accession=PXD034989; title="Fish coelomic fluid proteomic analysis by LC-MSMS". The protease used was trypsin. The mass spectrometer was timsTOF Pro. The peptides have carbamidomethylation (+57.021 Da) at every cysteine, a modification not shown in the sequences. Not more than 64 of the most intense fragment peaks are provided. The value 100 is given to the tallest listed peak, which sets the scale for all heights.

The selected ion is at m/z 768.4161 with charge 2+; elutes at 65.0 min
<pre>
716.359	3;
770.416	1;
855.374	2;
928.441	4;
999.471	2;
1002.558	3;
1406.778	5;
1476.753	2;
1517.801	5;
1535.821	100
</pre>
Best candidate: EFTRPEEIVFLR
How sure: 0.60
Measured neutral mass: 1534.818 Da
Marked peaks: 1002.558 = y8, 1406.778 = y11, 1535.821 = parent